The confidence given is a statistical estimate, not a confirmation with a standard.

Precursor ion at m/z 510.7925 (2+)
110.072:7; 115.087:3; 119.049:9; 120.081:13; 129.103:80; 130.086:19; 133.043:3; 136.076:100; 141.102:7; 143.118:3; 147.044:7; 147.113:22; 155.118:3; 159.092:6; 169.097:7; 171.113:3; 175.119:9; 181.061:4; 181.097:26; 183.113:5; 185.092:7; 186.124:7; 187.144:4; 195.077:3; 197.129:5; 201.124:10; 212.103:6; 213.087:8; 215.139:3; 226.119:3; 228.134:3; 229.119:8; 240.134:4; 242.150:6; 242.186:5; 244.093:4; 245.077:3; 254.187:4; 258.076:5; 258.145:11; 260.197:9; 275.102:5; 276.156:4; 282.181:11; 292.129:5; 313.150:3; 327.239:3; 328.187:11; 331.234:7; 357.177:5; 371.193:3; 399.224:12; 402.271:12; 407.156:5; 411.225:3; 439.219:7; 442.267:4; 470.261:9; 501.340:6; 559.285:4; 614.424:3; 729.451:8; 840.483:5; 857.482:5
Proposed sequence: YQDIVAAIK, probability 0.99
Modifications: none; Error: +5.2 ppm; Bond coverage: 7 of 8; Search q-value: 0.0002; Taxon: Mus musculus; Neutral mass: 1019.570 Da; Residues the ladder does not order: Y1-Q2
Ion assignments: 129.103 is y1-H2O | 130.086 is y1-NH3 | 136.076 is immonium Y | 147.113 is y1 | 242.150 is int VAA | 242.186 is y2-H2O | 260.197 is y2 | 275.102 is b2-NH3 | 292.129 is b2 | 328.187 is int DIV | 331.234 is y3 | 357.177 is int QDI | 399.224 is int DIVA | 402.271 is y4 | 407.156 is b3 | 501.340 is y5 | 614.424 is y6 | 729.451 is y7 | 840.483 is y8-NH3

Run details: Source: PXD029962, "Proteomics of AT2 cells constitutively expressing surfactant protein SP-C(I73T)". The sample was taken from Mus musculus. Experimental condition: strain: C57BL/6J; material: isolated lung alveolar type 2 cells; genotype: Sftpc I73T knock-in (I73T/CreERT). Protease used: trypsin. How were the spectra acquired? On Q Exactive HF, using HCD.